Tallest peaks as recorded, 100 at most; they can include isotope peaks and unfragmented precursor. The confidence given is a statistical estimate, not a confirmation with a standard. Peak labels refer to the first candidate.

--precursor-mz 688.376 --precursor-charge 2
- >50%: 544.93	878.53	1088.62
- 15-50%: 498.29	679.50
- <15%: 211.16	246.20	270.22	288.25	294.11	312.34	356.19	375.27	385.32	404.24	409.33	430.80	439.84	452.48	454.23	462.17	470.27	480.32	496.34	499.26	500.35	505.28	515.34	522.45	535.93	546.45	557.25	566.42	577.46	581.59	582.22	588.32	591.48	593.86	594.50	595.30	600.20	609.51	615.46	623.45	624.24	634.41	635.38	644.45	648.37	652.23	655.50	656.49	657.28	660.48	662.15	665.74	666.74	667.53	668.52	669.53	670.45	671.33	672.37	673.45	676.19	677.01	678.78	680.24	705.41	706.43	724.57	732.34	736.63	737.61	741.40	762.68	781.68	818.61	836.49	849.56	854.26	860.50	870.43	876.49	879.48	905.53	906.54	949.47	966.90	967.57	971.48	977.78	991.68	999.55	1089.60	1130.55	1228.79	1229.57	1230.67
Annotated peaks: y3 +YVK = 409.33; y5 +TI = 623.45; y8 +PGT = 878.53; y8 2+ = 439.84; y9 +L = 991.68; y10 +P = 1088.62; y10 2+ = 544.93; y11 2+ +E = 609.51; b3 +TGE = 288.25; b5 +PL = 498.29; b7 +PG = 652.23; b10 +TTI = 967.57; b12 +YV = 1229.57; y4-NH3 = 505.28; y8-H2O = 860.50; b3-H2O = 270.22; b5-H2O = 480.32; b7-H2O = 634.41; a5 = 470.27; p-H2O 2+ = 679.50; b5 isotope = 499.26; b7-H2O isotope = 635.38; y8 isotope = 879.48; y10 isotope = 1089.60; b12 isotope = 1230.67
Interpretation: TGEPLPGTTIYVK
Confidence: 99%
Modifications: none | Calculated mass: 1374.7395 Da | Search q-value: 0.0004 | Neutral mass: 1374.737 Da | Order taken from the database: T1-G2, P6-G7, T9-I10, Y11-V12

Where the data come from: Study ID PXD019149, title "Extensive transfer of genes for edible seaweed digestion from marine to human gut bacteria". Species: Bacteroides thetaiotaomicron. Sample details: strain: 3731. Enzymatic digestion was performed using trypsin. Instrument = LTQ Orbitrap Classic; fragmentation = CID. MS2 resolution: low (0.5 m/z tolerance).